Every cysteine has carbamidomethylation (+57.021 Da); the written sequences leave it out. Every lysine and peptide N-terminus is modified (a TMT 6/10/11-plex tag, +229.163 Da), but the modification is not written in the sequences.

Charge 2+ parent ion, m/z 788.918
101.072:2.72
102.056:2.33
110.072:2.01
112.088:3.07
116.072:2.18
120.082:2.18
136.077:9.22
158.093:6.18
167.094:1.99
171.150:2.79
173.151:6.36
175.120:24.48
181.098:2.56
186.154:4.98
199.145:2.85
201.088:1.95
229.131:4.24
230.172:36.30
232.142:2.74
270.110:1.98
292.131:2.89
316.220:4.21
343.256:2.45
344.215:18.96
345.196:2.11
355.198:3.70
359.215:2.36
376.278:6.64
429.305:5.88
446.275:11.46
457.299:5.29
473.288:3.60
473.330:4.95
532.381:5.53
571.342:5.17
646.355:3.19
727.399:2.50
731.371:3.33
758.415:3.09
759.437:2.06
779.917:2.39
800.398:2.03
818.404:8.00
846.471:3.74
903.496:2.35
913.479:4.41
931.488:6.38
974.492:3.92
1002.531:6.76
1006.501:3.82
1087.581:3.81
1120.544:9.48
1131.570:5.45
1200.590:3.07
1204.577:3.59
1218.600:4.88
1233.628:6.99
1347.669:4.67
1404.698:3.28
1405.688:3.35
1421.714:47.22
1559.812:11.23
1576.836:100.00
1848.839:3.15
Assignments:
ion	m/z
precursor+	1576.836
tag ion	230.172
y1+	175.120
b1+	344.215
y4+	446.275
y10+	1120.544
b5+	818.404
y11+	1233.628
b7+	1002.531
b6+	931.488
y1-NH3+	158.093
a2+	429.305
b8+	1131.570
b2+	457.299
b3+	571.342
b9+	1218.600
b6-H2O+	913.479
y2-NH3+	229.131
a1+	316.220
y9+	1006.501
y8+	846.471
b4+	731.371
y6+	646.355
b9-H2O+	1200.590
imm. R-NH3	112.088
precursor-H2O++	779.917
a6+	903.496
imm. E	102.056
y7+	759.437
b5-H2O+	800.398
Suggested sequence: NINCSIAESIAR
Estimated confidence: 0.99
Other candidates: -
PTMs: only the fixed ones | Elemental formula: C62[13C]4H114N19[15N]O22S | Calculated monoisotopic mass: 1575.8242 Da | Share of listed intensity explained: 64% | Cleavages seen: 10 of 11 | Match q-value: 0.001 | Precursor neutral mass: 1575.821 Da

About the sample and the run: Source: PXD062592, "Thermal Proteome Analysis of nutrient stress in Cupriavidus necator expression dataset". The sample material stems from Cupriavidus necator H16. Recorded for this sample: strain: H16; material: cells. Digestion of the proteins employed trypsin. Instrument of acquisition: Q Exactive. Fragments with a clear isotope pattern were recalculated as singly charged ions.